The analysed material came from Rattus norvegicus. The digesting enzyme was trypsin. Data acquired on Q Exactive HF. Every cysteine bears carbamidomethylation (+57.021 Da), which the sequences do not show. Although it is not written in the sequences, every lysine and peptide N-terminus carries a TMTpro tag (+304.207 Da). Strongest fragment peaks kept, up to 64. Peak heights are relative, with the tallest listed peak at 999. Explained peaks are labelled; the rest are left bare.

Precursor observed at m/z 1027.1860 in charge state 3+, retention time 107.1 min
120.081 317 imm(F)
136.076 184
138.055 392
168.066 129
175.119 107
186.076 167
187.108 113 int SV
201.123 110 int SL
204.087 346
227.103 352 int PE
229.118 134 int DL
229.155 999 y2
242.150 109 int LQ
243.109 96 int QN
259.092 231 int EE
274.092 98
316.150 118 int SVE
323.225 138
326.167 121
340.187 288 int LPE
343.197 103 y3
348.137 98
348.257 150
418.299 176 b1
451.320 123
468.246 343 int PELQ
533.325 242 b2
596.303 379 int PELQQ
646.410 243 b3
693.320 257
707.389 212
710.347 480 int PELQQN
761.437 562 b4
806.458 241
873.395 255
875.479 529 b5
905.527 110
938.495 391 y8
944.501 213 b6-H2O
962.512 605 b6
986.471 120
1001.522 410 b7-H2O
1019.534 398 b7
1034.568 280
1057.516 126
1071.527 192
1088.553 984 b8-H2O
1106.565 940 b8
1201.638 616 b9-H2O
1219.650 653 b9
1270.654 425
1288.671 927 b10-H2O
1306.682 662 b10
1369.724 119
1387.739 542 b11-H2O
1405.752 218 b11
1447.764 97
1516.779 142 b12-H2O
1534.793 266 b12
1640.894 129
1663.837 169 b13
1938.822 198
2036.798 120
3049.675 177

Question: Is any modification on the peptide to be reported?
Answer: No, none.

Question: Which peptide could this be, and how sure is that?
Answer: LDLDNSGSLSVEEFMSLPELQQNPL
Confidence: confident, 98%

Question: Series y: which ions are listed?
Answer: y2, y3 and y8.

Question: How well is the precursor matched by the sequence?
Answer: A theoretical m/z of 1027.1870 puts the error at -1.0 ppm.